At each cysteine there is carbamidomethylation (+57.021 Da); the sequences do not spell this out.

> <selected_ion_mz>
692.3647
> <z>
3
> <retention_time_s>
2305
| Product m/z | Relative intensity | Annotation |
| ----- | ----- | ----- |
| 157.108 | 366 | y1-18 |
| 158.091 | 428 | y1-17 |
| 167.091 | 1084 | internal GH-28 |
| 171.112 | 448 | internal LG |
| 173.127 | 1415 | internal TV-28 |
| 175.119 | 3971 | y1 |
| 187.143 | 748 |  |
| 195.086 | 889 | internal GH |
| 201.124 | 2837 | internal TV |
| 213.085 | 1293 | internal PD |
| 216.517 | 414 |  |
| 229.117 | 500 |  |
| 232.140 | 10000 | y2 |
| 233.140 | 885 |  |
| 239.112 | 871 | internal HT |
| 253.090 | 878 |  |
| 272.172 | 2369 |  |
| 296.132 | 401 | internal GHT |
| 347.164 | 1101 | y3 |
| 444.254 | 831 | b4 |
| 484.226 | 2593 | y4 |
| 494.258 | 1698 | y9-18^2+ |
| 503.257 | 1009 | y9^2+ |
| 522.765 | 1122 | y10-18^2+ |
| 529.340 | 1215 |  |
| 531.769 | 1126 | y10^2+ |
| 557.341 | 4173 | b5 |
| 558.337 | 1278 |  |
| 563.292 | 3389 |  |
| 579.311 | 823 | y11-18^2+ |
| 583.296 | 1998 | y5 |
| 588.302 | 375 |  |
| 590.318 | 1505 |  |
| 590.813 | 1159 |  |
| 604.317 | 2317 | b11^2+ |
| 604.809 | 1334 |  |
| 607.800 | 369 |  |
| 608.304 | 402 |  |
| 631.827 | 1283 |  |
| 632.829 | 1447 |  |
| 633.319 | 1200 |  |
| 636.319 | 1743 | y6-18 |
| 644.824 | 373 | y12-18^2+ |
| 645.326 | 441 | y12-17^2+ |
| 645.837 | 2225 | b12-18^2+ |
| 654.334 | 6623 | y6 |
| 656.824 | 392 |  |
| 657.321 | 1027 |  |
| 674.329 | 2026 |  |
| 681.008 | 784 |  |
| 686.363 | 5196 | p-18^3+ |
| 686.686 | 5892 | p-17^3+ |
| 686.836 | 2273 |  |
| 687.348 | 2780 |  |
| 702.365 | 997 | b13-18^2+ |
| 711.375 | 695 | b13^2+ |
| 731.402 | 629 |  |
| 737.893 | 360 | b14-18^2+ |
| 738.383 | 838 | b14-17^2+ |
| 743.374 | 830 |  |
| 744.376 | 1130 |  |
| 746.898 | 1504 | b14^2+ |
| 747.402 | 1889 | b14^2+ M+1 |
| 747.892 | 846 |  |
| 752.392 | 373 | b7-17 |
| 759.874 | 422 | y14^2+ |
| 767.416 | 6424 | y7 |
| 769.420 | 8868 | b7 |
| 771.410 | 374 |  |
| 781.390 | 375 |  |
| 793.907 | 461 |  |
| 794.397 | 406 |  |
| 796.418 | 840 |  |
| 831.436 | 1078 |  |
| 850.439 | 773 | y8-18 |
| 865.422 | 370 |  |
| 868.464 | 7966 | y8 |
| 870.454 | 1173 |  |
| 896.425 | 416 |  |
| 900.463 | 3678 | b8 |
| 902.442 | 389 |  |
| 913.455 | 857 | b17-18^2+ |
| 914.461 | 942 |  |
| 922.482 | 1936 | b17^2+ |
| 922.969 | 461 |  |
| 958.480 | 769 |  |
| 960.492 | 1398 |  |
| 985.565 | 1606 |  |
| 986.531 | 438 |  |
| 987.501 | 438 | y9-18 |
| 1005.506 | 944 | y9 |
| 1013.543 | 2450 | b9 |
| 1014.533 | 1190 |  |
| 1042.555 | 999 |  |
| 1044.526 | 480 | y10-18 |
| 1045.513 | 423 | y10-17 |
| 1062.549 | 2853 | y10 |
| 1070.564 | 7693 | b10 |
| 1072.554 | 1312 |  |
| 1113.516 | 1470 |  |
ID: RSTVIPDMLGHTIAVHDGR
Conf.: 0.99
Next best: none found
Modified residues: none
Monoisotopic mass: 2074.0742 Da
Intensity explained: 70%
Bonds covered: 14 of 18
From protein: Small ribosomal subunit protein uS19 (rpsS, Q0RRR7)
Protein's organism: Frankia alni
Order taken from the database: R1-V4, P6-D7

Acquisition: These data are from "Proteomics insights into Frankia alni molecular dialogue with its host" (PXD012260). The sample derives from Frankia alni ACN14a. Sample conditions: strain: ACN14a. The proteins underwent trypsin digestion. The instrument in this experiment was Q Exactive.